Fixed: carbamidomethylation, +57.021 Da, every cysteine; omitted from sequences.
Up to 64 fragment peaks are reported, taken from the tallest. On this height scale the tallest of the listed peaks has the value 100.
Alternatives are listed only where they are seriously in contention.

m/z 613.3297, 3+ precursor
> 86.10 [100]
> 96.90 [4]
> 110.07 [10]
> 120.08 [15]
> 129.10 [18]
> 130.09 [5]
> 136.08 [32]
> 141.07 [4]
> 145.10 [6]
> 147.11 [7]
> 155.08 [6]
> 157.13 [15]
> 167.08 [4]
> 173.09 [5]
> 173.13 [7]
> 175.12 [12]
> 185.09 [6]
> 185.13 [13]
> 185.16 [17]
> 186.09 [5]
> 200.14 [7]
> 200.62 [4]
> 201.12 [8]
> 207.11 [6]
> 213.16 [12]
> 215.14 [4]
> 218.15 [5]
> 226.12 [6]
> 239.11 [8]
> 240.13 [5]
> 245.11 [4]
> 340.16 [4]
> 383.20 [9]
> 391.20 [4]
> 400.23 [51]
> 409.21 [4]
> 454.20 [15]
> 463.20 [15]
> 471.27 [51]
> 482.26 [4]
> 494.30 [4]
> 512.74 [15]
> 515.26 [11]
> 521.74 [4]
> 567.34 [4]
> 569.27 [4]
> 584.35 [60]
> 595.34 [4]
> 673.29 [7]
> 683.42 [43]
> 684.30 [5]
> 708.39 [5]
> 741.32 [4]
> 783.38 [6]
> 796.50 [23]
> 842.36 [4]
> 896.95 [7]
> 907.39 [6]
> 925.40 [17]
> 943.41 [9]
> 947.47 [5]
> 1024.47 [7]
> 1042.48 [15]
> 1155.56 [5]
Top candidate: THTTQDGTTVIVLAPAGR 0.99
Precursor mass error: -1.1 ppm | Share of listed intensity explained: 71% | Measured neutral mass: 1836.967 Da | Residues whose order the peaks leave open: T1-H2, T4-Q5, P15-G17
Identified fragments: 86.10 is imm. L/I, 584.35 is y6, 400.23 is y4, 471.27 is y5, 683.42 is y7, 796.50 is y8, 925.40 is b9-H2O, 185.16 is internal VI-CO, 512.74 is b10-H2O^2, 463.20 is b9-H2O^2, 157.13 is internal LA-CO, 1042.48 is b10, 185.13 is internal LA, 213.16 is internal VI, 175.12 is y1, 110.07 is imm. H, 943.41 is b9, 383.20 is y4-NH3, 201.12 is internal TV, 239.11 is b2, 1024.47 is b10-H2O, 173.13 is internal TV-CO, 226.12 is internal PAG, 684.30 is b6, 240.13 is internal APA, 1155.56 is b11, 340.16 is b3, 200.62 is y4^2, 521.74 is b10^2, 842.36 is b8, 569.27 is b5, 741.32 is b7

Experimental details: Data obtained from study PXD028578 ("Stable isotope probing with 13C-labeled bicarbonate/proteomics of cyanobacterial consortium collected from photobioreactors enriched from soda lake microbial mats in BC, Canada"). Origin (species): Phormidium sp. OSCR. Recorded for this sample: material: cell pellet; treatment: 13C-bicarbonate (2% 13C); setting: stirred photobioreactor, 16:8 h light:dark. The proteins had been digested by trypsin. The instrument in this experiment was Q Exactive; ions were fragmented by HCD.